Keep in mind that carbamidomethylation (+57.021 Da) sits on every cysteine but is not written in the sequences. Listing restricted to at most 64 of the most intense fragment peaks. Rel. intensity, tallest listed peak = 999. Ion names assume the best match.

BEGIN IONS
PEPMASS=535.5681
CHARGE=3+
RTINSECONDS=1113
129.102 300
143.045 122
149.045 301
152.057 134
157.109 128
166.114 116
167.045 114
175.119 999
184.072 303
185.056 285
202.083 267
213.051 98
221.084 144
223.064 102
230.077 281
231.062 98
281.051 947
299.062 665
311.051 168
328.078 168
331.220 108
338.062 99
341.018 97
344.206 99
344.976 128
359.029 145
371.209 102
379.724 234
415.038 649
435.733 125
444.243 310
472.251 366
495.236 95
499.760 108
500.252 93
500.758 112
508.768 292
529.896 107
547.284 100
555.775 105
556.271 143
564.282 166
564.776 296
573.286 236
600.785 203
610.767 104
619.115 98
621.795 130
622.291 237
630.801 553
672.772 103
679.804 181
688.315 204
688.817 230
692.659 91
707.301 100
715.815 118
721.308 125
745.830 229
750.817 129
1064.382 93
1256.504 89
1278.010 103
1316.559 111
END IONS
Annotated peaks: 175.12 = y1 | 331.22 = y2 | 166.11 = y2++ | 344.21 = y5++ | 379.72 = y6++ | 444.24 = y7++ | 508.77 = y8++ | 573.29 = y9++ | 630.80 = y10++ | 688.32 = y11++ | 745.83 = y12++ | 230.08 = b2 | 157.11 = y1-H2O | 371.21 = y6-NH3++ | 435.73 = y7-NH3++ | 499.76 = y8-H2O++ | 500.25 = y8-NH3++ | 564.28 = y9-H2O++ | 564.78 = y9-NH3++ | 621.80 = y10-H2O++ | 622.29 = y10-NH3++ | 679.80 = y11-NH3++ | 213.05 = b2-NH3 | 328.08 = b3-NH3 | 202.08 = a2 | 529.90 = prec-NH3+++ | 231.06 = internal DD | 500.76 = y8-NH3++ 13C | 688.82 = y11++ 13C
Possible peptides:
  NDDDEEEAARERR (secure, 99%)
Elemental formula: C60H97N23O29 | Monoisotopic mass: 1603.6823 Da | Precursor mass error: +0.1 ppm | Intensity explained: 47% | Bond coverage: 10 of 12 | Species: Homo sapiens | Measured neutral mass: 1603.682 Da | Residues the ladder does not order: A9-E11

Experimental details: Taxon: Homo sapiens. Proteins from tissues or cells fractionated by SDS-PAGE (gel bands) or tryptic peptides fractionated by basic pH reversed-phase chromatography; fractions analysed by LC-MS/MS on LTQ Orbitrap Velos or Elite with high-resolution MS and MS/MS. Recorded for this sample: clinical group: histologically normal; time: fetal; material: liver; extract: basic reversed-phase peptide fractionation; method: basic reversed-phase fractionation, LTQ Orbitrap Elite; fraction: 19. Proteins were digested with trypsin. Tandem mass spectra were obtained by HCD.